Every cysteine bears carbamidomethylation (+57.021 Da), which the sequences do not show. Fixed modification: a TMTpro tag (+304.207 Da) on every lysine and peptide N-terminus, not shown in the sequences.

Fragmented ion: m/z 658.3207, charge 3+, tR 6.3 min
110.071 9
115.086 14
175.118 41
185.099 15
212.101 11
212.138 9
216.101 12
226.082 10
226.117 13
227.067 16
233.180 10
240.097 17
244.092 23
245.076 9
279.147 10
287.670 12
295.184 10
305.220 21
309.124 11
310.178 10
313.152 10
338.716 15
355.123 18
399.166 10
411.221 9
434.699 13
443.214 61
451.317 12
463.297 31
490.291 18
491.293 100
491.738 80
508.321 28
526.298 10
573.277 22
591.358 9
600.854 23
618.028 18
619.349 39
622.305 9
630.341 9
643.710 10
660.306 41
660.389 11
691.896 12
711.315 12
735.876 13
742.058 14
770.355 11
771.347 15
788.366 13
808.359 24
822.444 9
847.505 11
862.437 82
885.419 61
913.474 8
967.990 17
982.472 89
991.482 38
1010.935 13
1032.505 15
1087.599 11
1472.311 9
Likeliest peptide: WQQDEPPQSPWDR 99%
PTMs: only the fixed ones; Precursor error: +0.1 ppm; Share of listed intensity explained: 61%; Bonds covered: 9 of 12; From protein: Apolipoprotein A-I (APOA1, P02647); Location: 22-34; Precursor neutral mass: 1971.940 Da
Annotated peaks:
* 175.12 = y1
* 226.12 = internal PQ
* 227.07 = internal DE-H2O
* 244.09 = internal QD
* 245.08 = internal DE
* 313.15 = internal PQS
* 399.17 = internal PWD
* 434.70 = y7-NH3++
* 443.21 = y7++
* 463.30 = a1
* 491.29 = b1
* 491.74 = y8++
* 573.28 = y4
* 591.36 = a2
* 619.35 = b2
* 660.31 = y5
* 770.36 = y6-H2O
* 771.35 = y6-NH3
* 788.37 = y6
* 862.44 = b4
* 885.42 = y7
* 982.47 = y8
* 991.48 = b5

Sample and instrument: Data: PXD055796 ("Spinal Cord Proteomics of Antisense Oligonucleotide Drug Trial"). The sample under study is from Homo sapiens. Sample details: run type: fraction series; material: spinal cord tissue; extract: high-pH reversed-phase peptide fraction; fraction: 56. Peptides were produced with trypsin as the protease. Mass spectrometer Orbitrap Astral, fragmentation HCD.